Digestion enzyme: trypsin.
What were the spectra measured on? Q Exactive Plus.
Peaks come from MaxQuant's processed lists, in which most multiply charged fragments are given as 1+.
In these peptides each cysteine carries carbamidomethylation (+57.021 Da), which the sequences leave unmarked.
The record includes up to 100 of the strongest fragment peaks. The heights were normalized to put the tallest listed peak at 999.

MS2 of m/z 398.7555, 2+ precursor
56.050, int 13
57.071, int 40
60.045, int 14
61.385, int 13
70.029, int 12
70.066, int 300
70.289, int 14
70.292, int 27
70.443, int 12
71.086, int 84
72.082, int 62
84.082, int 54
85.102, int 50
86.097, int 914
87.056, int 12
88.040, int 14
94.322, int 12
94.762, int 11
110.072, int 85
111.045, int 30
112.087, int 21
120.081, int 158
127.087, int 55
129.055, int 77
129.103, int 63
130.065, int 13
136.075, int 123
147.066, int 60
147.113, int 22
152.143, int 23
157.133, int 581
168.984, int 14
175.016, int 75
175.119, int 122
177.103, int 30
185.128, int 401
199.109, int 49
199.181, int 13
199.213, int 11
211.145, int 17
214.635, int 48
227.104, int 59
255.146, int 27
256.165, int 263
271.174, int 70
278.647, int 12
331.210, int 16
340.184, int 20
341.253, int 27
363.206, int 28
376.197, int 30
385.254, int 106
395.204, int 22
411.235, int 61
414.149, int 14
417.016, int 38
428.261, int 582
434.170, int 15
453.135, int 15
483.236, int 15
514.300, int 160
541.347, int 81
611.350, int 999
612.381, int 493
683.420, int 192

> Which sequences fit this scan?
1. LAALPGVR	very high, 99%

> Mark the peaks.
mz,ion
86.097,imm(L/I)
428.261,y4
157.133,a2
612.381,y6
185.128,b2
70.066,imm(P)
256.165,b3
683.420,y7
175.119,y1
541.347,y5
271.174,y5^2+
72.082,imm(V)
411.235,y4-17
214.635,y4^2+
112.087,imm(R-17)
211.145,internal LP
331.210,y3

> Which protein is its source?
Dimodular nonribosomal peptide synthase (dhbF_1, A0A2R4KQL0), residues 865 to 872; it is shared, with other genes numbering 10.

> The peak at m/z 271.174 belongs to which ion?
You are looking at y5^2+ at m/z 271.174, which corresponds to the last 5 residues (LPGVR), charge 2+.

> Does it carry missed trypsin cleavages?
No.